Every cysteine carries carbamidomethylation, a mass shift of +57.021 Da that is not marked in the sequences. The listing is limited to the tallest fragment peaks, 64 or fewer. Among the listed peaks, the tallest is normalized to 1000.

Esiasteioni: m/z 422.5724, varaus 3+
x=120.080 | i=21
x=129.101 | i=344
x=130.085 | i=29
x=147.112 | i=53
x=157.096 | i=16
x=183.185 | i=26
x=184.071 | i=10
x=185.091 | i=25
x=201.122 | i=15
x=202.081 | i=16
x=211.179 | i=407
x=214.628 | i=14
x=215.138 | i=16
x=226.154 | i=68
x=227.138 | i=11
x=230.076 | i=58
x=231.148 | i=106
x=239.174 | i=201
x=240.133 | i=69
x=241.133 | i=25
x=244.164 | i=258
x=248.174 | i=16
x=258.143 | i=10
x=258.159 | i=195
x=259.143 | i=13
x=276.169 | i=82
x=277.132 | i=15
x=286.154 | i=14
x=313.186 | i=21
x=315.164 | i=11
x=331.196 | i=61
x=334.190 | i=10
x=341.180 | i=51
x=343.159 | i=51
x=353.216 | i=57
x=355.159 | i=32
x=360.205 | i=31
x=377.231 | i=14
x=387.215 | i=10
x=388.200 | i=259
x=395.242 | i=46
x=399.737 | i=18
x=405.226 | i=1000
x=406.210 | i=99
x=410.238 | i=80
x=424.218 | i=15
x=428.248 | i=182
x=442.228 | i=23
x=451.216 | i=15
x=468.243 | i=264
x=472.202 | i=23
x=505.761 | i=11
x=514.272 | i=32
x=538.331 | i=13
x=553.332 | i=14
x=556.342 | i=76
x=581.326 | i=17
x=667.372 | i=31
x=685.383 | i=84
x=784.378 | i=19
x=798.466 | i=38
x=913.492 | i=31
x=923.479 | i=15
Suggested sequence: [+26.0157]-IVNDLEKPSPK
Est. probability: 90%
Not ruled out: none found
Mods: an acetaldehyde adduct on the N-terminus
Error: -5.8 ppm
Cleavages seen: 9 of 10
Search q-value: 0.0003
Measured neutral mass: 1264.695 Da
Ions assigned: y1-H2O 129.101 | y1-NH3 130.085 | y1 147.112 | y3-H2O 2+ 157.096 | internal PS 185.091 | internal ND-CO 202.081 | a2 211.179 | y4 2+ 214.628 | y2-H2O 226.154 | y2-NH3 227.138 | internal ND 230.076 | b2 239.174 | internal EK-H2O 240.133 | y2 244.164 | internal EK 258.143 | y3-H2O 313.186 | y3 331.196 | y6-H2O 2+ 334.190 | internal NDL 343.159 | b3 353.216 | y7 2+ 399.737 | y4-H2O 410.238 | y4 428.248 | internal VNDL 442.228 | b4-NH3 451.216 | b4 468.243 | internal NDLE 472.202 | y9-NH3 2+ 505.761 | y9 2+ 514.272 | y5-H2O 538.331 | a5 553.332 | y5 556.342 | b5 581.326 | y6-H2O 667.372 | y6 685.383 | y7 798.466 | y8 913.492

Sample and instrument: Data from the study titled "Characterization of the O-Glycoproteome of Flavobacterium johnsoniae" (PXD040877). The sample was taken from Flavobacterium johnsoniae UW101. Conditions of this sample: strain: UW101; material: soluble fraction; extract: SDS-PAGE gel bands, trypsin digest. Protease for the digest: trypsin. Spectra from Orbitrap Fusion Lumos.